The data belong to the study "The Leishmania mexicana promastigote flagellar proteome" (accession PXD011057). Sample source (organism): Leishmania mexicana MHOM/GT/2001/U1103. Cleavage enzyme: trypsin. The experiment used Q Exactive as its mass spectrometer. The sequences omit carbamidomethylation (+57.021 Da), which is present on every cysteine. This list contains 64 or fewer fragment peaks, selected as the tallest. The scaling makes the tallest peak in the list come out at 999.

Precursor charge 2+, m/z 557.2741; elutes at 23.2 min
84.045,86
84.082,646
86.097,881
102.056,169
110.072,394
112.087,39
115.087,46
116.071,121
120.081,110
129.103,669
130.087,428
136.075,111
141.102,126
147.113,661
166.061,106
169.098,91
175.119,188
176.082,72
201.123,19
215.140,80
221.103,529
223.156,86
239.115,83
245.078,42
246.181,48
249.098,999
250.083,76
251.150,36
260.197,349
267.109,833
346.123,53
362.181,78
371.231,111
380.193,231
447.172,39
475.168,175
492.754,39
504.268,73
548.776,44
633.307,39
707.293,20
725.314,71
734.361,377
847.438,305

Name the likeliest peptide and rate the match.
  EHITEDELK (0.99)

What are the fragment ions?
84.045,imm(E-H2O)
84.082,imm(K-NH3)
86.097,imm(L/I)
102.056,a1
110.072,imm(H)
129.103,y1-H2O
130.087,y1-NH3
147.113,y1
215.140,internal-IT
223.156,internal-HI-CO
239.115,a2
245.078,internal-ED
249.098,b2-H2O
251.150,internal-HI
260.197,y2
267.109,b2
346.123,internal-TED
362.181,b3-H2O
371.231,y3-H2O
380.193,b3
475.168,internal-TEDE
492.754,y8++
504.268,y4
633.307,y5
707.293,b6-H2O
725.314,b6
734.361,y6
847.438,y7